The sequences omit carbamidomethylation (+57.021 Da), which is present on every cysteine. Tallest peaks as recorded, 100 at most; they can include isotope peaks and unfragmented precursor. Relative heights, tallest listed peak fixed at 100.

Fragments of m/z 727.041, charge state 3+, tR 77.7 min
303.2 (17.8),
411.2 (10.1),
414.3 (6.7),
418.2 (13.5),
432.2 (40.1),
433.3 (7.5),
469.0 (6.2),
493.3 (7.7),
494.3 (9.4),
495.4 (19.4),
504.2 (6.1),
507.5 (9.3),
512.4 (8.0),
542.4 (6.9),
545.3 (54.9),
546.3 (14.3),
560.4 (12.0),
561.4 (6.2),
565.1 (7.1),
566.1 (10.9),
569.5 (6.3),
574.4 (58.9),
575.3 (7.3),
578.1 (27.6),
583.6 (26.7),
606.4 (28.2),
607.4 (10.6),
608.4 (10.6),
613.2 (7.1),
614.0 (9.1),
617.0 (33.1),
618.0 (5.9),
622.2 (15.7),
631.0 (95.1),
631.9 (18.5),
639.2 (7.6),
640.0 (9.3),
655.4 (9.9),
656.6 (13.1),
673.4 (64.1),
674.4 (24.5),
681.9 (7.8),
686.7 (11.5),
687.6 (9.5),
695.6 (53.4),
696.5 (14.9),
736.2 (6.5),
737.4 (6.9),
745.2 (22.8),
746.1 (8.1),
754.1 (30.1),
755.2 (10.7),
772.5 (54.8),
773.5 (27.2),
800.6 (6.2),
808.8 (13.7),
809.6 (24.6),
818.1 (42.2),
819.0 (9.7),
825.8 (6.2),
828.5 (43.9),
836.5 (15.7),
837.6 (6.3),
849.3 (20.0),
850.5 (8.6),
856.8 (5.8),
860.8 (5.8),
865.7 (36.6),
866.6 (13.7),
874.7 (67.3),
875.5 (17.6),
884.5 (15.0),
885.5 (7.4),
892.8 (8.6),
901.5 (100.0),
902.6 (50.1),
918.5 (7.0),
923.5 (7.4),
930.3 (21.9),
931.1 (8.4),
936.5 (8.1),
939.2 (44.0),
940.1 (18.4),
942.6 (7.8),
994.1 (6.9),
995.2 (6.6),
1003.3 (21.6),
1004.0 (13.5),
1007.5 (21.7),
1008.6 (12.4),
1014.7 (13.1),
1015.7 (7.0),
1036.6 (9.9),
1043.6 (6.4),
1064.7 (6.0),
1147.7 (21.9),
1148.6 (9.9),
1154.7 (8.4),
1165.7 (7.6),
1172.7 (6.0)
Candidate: HQNLINESAGTIEVQLEQR
Chance of being right: 99%
Modifications: none; Molecular formula: C91H151N29O33; Share of listed intensity explained: 59%; Backbone bonds with an ion: 12 of 18; Taxon: Mesomycoplasma hyopneumoniae; Measured neutral mass: 2178.101 Da
Explained peaks:
303.2 → y2
414.3 → y3-H2O
432.2 → y3
433.3 → y3 iso1
493.3 → b4
495.4 → b9-H2O^2
504.2 → b9^2
545.3 → y4
546.3 → y4 iso1
574.4 → b11-H2O^2
583.6 → b11^2
606.4 → b5
607.4 → b5 iso1
631.0 → b12-H2O^2
640.0 → b12^2
673.4 → y5
674.4 → y5 iso1
695.6 → b13-H2O^2
754.1 → b14^2
772.5 → y6
773.5 → y6 iso1
818.1 → b15^2
874.7 → b16^2
884.5 → y7-NH3
885.5 → y7-NH3 iso1
901.5 → y7
902.6 → y7 iso1
918.5 → b8-H2O
936.5 → b8
939.2 → b17^2
1003.3 → b18^2
1007.5 → b9
1008.6 → b9 iso1
1014.7 → y8
1015.7 → y8 iso1
1165.7 → b11
1172.7 → y10

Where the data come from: The study covers Mesomycoplasma hyopneumoniae 232 and Mycoplasma feriruminatoris. Sample conditions: strain: 232; material: cells; medium: Hayflick medium without glucose with 0.5% sodium pyruvate; time: 48 h growth. Proteins were proteolysed with trypsin. MS2 spectra: CID, acquired on LTQ Orbitrap Velos. Fragments were measured at unit resolution, so match them within 0.5 m/z.